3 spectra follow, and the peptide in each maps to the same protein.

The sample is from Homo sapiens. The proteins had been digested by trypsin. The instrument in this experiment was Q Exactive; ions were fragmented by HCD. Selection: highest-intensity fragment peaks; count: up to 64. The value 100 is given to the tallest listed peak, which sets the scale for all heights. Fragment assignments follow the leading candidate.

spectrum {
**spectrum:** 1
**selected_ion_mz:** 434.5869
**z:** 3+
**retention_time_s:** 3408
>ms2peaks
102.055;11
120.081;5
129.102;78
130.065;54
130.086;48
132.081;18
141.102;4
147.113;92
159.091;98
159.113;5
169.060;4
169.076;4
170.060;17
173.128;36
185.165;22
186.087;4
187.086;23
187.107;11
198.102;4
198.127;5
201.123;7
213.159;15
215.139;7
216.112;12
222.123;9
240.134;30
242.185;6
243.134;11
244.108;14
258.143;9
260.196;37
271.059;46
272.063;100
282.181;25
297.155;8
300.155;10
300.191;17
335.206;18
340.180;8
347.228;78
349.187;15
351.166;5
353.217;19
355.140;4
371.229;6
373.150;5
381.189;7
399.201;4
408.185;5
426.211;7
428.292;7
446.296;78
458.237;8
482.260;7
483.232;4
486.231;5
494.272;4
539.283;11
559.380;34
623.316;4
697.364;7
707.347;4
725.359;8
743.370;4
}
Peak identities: 102.06 = a1 | 129.10 = y1-H2O | 130.09 = y1-NH3 | 147.11 = y1 | 159.09 = imm W | 159.11 = int(VS-CO) | 173.13 = int(SI-CO) | 185.17 = int(LV-CO) | 187.11 = int(VS) | 201.12 = int(SI) | 213.16 = int(LV) | 215.14 = y4-NH3^2 | 216.11 = int(GW-CO) | 240.13 = b2-H2O | 242.19 = y2-H2O | 243.13 = int(LE) | 244.11 = int(GW) | 258.14 = b2 | 260.20 = y2 | 282.18 = int(LVS-H2O) | 300.16 = int(LEG) | 300.19 = int(LVS) | 347.23 = y3 | 353.22 = b3-H2O | 355.14 = int(EGW-H2O) | 371.23 = b3 | 373.15 = int(EGW) | 446.30 = y4 | 482.26 = b4-H2O | 486.23 = int(LEGW) | 539.28 = b5-H2O | 559.38 = y5 | 725.36 = b6-H2O | 743.37 = b6
Best match: EKLEGWLVSIK
Match probability: 0.99

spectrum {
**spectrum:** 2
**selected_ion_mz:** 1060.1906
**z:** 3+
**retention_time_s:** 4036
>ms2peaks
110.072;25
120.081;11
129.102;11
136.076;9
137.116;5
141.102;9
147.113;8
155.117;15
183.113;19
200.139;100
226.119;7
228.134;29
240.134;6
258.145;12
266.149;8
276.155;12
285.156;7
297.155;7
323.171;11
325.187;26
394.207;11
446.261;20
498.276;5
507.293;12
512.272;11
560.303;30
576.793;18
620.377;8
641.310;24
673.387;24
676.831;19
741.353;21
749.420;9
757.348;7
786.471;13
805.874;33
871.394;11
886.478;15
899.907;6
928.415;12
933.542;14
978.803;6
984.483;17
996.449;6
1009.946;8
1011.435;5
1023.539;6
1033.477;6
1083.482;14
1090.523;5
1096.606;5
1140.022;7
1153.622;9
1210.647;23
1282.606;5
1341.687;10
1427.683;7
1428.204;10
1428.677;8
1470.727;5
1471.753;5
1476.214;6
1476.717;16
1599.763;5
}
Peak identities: 110.07 = imm H | 120.08 = imm F | 129.10 = y1-H2O | 136.08 = imm Y | 147.11 = y1 | 200.14 = a2 | 226.12 = int(PQ) | 228.13 = b2 | 258.15 = y2-H2O | 276.16 = y2 | 285.16 = int(ING) | 297.16 = int(PQA) | 323.17 = int(PPQ) | 325.19 = b3 | 394.21 = int(PPQA) | 446.26 = y4 | 507.29 = int(PPQAL) | 560.30 = y5 | 620.38 = int(PPQALI) | 673.39 = y6 | 786.47 = y7 | 933.54 = y8 | 984.48 = y26^3 | 1033.48 = y18^2 | 1096.61 = y9 | 1153.62 = y10 | 1210.65 = y11 | 1341.69 = y12 | 1427.68 = y25^2 | 1470.73 = y13 | 1476.21 = y26^2 | 1476.72 = y26^2+i | 1599.76 = y14
Best match: NLPPQALIEHHEEAEEMGGYFIINGIEK
Match probability: 0.99

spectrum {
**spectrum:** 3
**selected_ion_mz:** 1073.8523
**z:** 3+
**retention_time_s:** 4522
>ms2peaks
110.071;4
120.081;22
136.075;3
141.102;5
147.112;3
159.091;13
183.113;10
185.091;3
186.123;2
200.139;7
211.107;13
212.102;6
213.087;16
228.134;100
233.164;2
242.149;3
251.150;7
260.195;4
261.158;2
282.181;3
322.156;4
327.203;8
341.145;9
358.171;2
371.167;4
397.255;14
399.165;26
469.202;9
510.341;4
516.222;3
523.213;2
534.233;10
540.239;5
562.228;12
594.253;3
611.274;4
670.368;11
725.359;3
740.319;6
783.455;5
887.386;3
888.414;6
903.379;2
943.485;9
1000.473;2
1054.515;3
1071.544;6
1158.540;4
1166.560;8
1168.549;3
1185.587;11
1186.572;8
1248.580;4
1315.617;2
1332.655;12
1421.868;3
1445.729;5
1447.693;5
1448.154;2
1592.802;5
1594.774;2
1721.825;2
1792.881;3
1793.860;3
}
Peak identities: 110.07 = imm H | 120.08 = imm F | 136.08 = imm Y | 147.11 = y1 | 159.09 = imm W | 185.09 = int(PD-CO) | 200.14 = a2 | 211.11 = b2-NH3 | 212.10 = int(PN) | 213.09 = int(PD) | 228.13 = b2 | 233.16 = int(FL-CO) | 251.15 = int(IH) | 260.20 = y2 | 261.16 = int(FL) | 327.20 = b3 | 341.15 = int(PNE) | 397.26 = y3 | 399.17 = int(PDW) | 469.20 = int(PNEQ) | 510.34 = y4 | 516.22 = int(NQC(+57.02)I) | 540.24 = int(PNEQA) | 562.23 = int(PDWY) | 611.27 = int(PNEQAA) | 670.37 = y5 | 725.36 = b6 | 783.46 = y6 | 888.41 = b7 | 943.49 = y7 | 1054.52 = y8-NH3 | 1071.54 = y8 | 1166.56 = y19^2 | 1168.55 = y9-NH3 | 1185.59 = y9 | 1315.62 = y10-NH3 | 1332.66 = y10 | 1445.73 = y11 | 1592.80 = y12 | 1721.83 = y13 | 1792.88 = y14
Best match: LNVPDWYPNEQAAEFLFNQC(+57.02)IC(+57.02)IHLK
Match probability: 0.99

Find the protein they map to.
DNA-directed RNA polymerase I subunit RPA2 (POLR1B, Q9H9Y6).

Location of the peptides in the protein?
NLPPQALIEHHEEAEEMGGYFIINGIEK (150-177), LNVPDWYPNEQAAEFLFNQCICIHLK (312-337), EKLEGWLVSIK (387-397).

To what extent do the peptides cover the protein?
The sequence coverage is 65 of 1135 residues, equal to 6%.